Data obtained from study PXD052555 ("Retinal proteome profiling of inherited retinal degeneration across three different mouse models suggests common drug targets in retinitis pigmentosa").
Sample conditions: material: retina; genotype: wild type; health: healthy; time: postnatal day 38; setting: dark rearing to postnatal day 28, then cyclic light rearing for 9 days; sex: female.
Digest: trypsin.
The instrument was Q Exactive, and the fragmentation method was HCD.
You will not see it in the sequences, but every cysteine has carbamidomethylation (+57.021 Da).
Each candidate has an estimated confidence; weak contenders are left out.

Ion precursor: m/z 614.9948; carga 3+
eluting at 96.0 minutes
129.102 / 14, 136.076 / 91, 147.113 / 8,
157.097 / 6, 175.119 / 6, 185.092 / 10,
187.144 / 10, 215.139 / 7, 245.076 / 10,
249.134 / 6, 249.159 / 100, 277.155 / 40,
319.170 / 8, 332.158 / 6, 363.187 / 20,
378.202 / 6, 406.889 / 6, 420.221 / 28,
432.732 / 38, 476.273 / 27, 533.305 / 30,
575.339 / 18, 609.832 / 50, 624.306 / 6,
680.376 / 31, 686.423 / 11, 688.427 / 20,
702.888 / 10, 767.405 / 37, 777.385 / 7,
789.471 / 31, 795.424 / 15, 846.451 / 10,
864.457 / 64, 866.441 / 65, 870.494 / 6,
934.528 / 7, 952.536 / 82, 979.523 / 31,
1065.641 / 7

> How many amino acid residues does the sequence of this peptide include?
The peptide is 18 residues long.

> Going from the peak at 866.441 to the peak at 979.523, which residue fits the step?
The separation is 113.082, consistent with leucine or isoleucine (L/I) at residue mass 113.084.

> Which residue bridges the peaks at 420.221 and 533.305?
Delta = 113.084; match: leucine or isoleucine (L/I) (residue mass 113.084).

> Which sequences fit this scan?
TILHGGTGELPSFITGSR, 99%

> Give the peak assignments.
175.12  y1+
187.14  a2+
215.14  b2+
319.17  y3+
332.16  int. PSF
420.22  y4+
432.73  y8++
533.31  y5+
680.38  b7+
767.41  y7+
846.45  y8-H2O+
864.46  y8+
866.44  b9+
979.52  b10+

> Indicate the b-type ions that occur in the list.
b2, b7, b9 and b10.

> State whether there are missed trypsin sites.
None.